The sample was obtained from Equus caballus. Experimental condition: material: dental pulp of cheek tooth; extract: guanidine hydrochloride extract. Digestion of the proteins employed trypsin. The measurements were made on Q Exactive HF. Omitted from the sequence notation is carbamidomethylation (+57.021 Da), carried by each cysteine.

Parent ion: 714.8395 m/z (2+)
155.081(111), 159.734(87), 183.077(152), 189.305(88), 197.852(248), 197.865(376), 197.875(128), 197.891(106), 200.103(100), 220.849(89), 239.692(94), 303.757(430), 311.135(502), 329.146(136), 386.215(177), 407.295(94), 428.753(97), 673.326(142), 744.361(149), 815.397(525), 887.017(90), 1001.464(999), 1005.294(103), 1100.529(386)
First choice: EAQVGEAATGEGGPR - 90%
Formula: C57H93N19O24; Mass error: +0.3 ppm; Share of listed intensity explained: 62%; Source protein: Periaxin (PRX, A0A3Q2I4C1); Location: 1188-1202; Taxon: Equus caballus
Peak labels:
| m/z | ion |
|---|---|
| 386.22 | y4 |
| 673.33 | y7 |
| 744.36 | y8 |
| 815.40 | y9 |
| 1001.46 | y11 |
| 1100.53 | y12 |
| 329.15 | b3 |
| 183.08 | b2-H2O |
| 311.14 | b3-H2O |
| 155.08 | int. GP |
| 200.10 | int. AQ |